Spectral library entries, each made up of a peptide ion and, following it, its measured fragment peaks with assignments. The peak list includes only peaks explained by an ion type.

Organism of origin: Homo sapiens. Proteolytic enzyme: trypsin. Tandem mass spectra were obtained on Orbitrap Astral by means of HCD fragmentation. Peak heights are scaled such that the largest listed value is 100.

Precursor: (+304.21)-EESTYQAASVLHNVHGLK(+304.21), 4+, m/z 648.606
- 110.071  49 = immonium H
- 136.075  100 = immonium Y
- 305.215  14 = intact tag
- 434.262  11 = b1
- 437.251  10 = internal SVLH
- 451.321  39 = y1
- 563.300  14 = b2
- 564.404  14 = y2
- 611.369  10 = y8++
- 621.423  14 = y3
- 632.319  9 = b3-H2O
- 650.333  11 = b3
- 723.380  9 = a4
- 733.365  24 = b4-H2O
- 739.941  19 = y11++
- 751.379  57 = b4
- 758.485  15 = y4
- 775.457  33 = y12++
- 914.436  22 = b5
How sure: 99%

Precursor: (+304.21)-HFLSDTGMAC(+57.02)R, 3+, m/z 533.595
- 110.071  17 = immonium H
- 112.086  7 = immonium R-NH3
- 120.080  100 = immonium F
- 175.118  27 = y1
- 221.639  10 = b1++
- 233.164  25 = internal FL-CO
- 261.159  7 = internal FL
- 295.172  13 = b2++
- 305.214  17 = intact tag
- 318.120  5 = y2-NH3
- 386.227  5 = b4-H2O++
- 414.275  13 = a1
- 442.273  77 = b1
- 537.227  12 = y4
- 589.345  10 = b2
- 594.248  13 = y5
- 695.301  28 = y6
- 810.332  12 = y7
- 897.350  29 = y8
- 1010.435  17 = y9
How sure: 99%

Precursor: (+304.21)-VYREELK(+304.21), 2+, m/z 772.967
- 136.075  18 = immonium Y
- 305.214  42 = intact tag
- 404.283  13 = b1
- 451.327  27 = y1
- 564.401  18 = y2
- 693.441  20 = y3
- 723.440  28 = b3
- 764.454  100 = p-NH3++
- 822.499  14 = y4
- 835.467  16 = b4-NH3
- 981.533  96 = b5
- 1066.613  16 = a6
- 1094.609  84 = b6
- 1124.631  18 = y6-NH3
How sure: 95%

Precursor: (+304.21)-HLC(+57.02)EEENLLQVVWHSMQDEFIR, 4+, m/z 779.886
- 110.071  31 = immonium H
- 120.080  8 = immonium F
- 159.091  25 = immonium W
- 175.119  22 = y1
- 200.140  13 = internal NL-CO
- 221.639  22 = b1++
- 228.134  11 = internal NL
- 242.149  20 = internal LQ
- 244.091  16 = internal EN
- 271.175  7 = y2-NH3
- 278.181  7 = b2++
- 290.079  8 = internal C(+57.02)E
- 305.215  10 = intact tag
- 324.145  9 = internal WH
- 341.220  14 = internal NLL
- 357.177  9 = internal ENL
- 358.197  27 = b3++
- 414.277  19 = a1
- 419.122  13 = internal C(+57.02)EE
- 422.717  30 = b4++
- 423.213  11 = internal VWH
- 442.273  100 = b1
- 487.240  47 = b5++
- 527.360  8 = a2
- 542.755  16 = b6-H2O++
- 551.761  36 = b6++
- 555.355  42 = b2
- 564.311  40 = y4
- 572.763  7 = y9-H2O++
- 581.769  9 = y9++
- 600.266  12 = b7-NH3++
- 608.779  76 = b7++
- 656.809  7 = b8-NH3++
- 665.322  50 = b8++
- 715.386  16 = b3
- 807.395  14 = y6
- 844.435  10 = b4
- 938.442  29 = y7
- 1025.472  58 = y8
- 1162.528  57 = y9
- 1216.567  9 = b7
- 1348.609  39 = y10
- 1447.677  19 = y11
- 1546.740  8 = y12
- 1674.808  11 = y13
How sure: 99%